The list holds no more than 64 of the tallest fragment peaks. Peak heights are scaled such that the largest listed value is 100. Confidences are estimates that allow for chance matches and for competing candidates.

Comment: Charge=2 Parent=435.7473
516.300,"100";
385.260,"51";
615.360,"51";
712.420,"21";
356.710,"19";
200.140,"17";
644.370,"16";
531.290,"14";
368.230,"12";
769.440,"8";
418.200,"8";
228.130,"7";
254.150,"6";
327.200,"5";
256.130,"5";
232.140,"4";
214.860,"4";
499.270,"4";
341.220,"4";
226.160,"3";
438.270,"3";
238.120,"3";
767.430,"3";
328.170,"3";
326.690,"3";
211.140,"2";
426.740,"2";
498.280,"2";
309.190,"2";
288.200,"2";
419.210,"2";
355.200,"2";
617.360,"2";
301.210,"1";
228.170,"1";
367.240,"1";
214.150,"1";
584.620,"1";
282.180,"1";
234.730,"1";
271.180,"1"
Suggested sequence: TGPVMPIR
Confidence in the match: high
Chemical formula: C38H67N11O10S
Calculated monoisotopic mass: 869.4793 Da
Matched intensity: 74%
Backbone bonds with an ion: 6 of 7
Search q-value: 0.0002
Observed mass: 869.480 Da
Specificity: one end was not made by the enzyme
Order not fixed by the main ion series: I7-R8
Annotated peaks:
516.300,"100" "y4";
385.260,"51" "y3";
615.360,"51" "y5";
712.420,"21" "y6";
356.710,"19" "y6(2+)";
200.140,"17" "?";
644.370,"16" "?";
531.290,"14" "?";
368.230,"12" "y3-NH3";
769.440,"8" "y7";
418.200,"8" "?";
228.130,"7" "a3";
254.150,"6" "internal-GPV";
327.200,"5" "?";
256.130,"5" "b3";
232.140,"4" "?";
214.860,"4" "?";
499.270,"4" "y4-NH3";
341.220,"4" "?";
226.160,"3" "?";
438.270,"3" "?";
238.120,"3" "b3-H2O";
767.430,"3" "?";
328.170,"3" "internal-PVM";
326.690,"3" "?";
211.140,"2" "?";
426.740,"2" "prec-H2O(2+)";
498.280,"2" "?";
309.190,"2" "?";
288.200,"2" "y2";
419.210,"2" "?";
355.200,"2" "b4";
617.360,"2" "?";
301.210,"1" "?";
228.170,"1" "?";
367.240,"1" "?";
214.150,"1" "?";
584.620,"1" "?";
282.180,"1" "?";
234.730,"1" "?";
271.180,"1" "y2-NH3"

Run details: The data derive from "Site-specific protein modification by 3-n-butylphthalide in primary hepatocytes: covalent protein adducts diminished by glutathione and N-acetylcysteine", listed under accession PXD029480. The biological material was derived from Rattus norvegicus. Primary rat hepatocyte proteins digested and analysed by LC-MS/MS on a Q Exactive HF-X to identify 3-OH-NBP-modified Cys, Lys and Ser sites. Digestion was done with trypsin. The instrument used was Q Exactive HF-X.